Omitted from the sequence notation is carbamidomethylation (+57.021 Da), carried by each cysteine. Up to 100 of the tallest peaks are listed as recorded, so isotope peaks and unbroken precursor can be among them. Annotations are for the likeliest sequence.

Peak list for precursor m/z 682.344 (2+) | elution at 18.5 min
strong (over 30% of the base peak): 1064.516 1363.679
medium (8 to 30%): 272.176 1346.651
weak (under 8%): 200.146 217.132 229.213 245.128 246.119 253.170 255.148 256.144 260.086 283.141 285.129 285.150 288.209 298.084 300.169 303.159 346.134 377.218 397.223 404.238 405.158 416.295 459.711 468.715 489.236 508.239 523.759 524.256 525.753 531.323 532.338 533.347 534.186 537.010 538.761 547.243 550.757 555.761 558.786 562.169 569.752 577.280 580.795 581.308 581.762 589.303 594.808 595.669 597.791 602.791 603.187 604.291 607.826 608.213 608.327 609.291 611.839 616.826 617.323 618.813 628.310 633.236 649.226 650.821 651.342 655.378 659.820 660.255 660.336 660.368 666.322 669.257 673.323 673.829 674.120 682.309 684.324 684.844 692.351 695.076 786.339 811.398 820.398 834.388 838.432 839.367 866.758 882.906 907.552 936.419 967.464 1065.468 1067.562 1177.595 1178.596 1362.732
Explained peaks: 416.295 [y3] | 531.323 [y4] | 660.368 [y5] | 820.398 [y6] | 967.464 [y7] | 1064.516 [y8] | 1177.595 [y9] | 589.303 [y9++] | 300.169 [b2] | 397.223 [b3] | 609.291 [b9++] | 523.759 [y8-H2O++] | 524.256 [y8-NH3++] | 580.795 [y9-NH3++] | 272.176 [a2] | 673.829 [parent-NH3++] | 1363.679 [parent] | 217.132 [internal PF-CO] | 245.128 [internal PF] | 405.158 [internal PFC] | 649.226 [internal PFCED] | 1178.596 [y9 isotope]
Best hit: WLPFCEDLRK [fair, 65%]; alternatively WLPFCEDIRK [speculative, 30%]
Mass alone cannot separate the I and L versions.
Observed mass: 1362.673 Da

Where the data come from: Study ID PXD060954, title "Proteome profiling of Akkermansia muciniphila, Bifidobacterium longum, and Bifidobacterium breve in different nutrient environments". This sample is of Akkermansia muciniphila ATCC BAA-835 origin. Sample conditions: strain: ATCC BAA-835; treatment: monoculture; medium: BHI base medium; material: cell pellet; time: 24 h. The digestion used trypsin. Which instrument? timsTOF Pro.